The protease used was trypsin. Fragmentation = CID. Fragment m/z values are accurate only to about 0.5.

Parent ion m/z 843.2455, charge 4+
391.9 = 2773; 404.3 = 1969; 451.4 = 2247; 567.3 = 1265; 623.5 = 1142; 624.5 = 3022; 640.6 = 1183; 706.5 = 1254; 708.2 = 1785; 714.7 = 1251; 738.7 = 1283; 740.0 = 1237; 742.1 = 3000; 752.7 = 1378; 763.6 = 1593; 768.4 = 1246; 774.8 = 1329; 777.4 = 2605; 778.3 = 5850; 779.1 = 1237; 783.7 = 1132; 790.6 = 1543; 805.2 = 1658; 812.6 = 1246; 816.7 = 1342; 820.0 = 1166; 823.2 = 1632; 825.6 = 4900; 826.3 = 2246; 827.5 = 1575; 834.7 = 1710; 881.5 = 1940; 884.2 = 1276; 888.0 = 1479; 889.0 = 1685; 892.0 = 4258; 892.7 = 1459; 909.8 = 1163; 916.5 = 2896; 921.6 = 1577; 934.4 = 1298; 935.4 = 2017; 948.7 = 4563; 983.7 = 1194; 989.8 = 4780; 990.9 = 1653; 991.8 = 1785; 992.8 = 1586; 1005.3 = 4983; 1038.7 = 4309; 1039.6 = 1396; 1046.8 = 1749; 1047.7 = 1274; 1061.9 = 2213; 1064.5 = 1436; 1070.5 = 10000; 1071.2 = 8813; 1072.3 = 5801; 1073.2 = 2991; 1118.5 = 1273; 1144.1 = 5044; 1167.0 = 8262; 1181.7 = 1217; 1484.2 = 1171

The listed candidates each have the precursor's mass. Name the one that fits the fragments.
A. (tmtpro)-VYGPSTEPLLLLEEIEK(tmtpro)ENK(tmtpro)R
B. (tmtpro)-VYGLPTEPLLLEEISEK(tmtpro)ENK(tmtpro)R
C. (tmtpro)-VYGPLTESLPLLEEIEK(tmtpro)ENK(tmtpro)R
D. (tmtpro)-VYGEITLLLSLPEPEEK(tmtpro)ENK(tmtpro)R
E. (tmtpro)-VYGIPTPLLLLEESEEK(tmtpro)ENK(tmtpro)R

It's A: (tmtpro)-VYGPSTEPLLLLEEIEK(tmtpro)ENK(tmtpro)R. Totals of matched b and y ions: 20 for A, 12 for B, 17 for C, 10 for D and 11 for E.

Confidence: firm, 99%
Ion assignments:
* 404.3 = b1
* 567.3 = b2
* 624.5 = b3
* 706.5 = y6 2+
* 778.3 = y14 3+
* 790.6 = b5-H2O
* 884.2 = y17 3+
* 909.8 = b6
* 916.5 = y18 3+
* 935.4 = y19 3+
* 948.7 = y10 2+
* 989.8 = y20 3+
* 1005.3 = y11 2+
* 1038.7 = b7
* 1039.6 = b7 isotope
* 1061.9 = y12 2+
* 1118.5 = y13 2+
* 1167.0 = y14 2+
* 1484.2 = y20 2+